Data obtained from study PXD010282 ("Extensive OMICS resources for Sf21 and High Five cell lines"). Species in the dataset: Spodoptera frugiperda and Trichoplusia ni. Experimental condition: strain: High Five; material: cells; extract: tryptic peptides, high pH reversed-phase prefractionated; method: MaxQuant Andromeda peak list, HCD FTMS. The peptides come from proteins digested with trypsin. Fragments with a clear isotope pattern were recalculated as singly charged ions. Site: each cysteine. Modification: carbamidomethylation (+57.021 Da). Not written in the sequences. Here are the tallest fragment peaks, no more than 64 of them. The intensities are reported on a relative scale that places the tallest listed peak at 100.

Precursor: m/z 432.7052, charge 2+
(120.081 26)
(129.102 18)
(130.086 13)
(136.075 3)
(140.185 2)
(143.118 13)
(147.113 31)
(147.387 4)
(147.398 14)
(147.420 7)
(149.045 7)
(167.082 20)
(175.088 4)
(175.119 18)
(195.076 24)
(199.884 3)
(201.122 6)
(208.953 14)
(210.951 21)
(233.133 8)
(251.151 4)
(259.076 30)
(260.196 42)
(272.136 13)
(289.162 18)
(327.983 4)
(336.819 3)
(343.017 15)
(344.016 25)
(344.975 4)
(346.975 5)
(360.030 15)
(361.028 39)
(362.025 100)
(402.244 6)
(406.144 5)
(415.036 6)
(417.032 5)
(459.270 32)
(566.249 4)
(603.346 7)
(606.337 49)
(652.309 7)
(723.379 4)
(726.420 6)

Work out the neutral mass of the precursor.
With 1.00728 as the proton mass, (m/z − 1.00728) × 2 = 863.396 Da.

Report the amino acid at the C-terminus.
R, that is, arginine.

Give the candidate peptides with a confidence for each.
[Gln->pyro-Glu]-QM[Oxidation]FGLNR, probability 99%

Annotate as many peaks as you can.
m/z 120.08: imm. F
m/z 175.12: y1
m/z 195.08: b2-64
m/z 259.08: b2
m/z 272.14: y2-17
m/z 289.16: y2
m/z 402.24: y3
m/z 406.14: b3
m/z 459.27: y4
m/z 606.34: y5

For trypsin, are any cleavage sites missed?
Count: 0.

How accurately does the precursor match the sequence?
The m/z should be 432.7053 in theory, so the error is -0.1 ppm.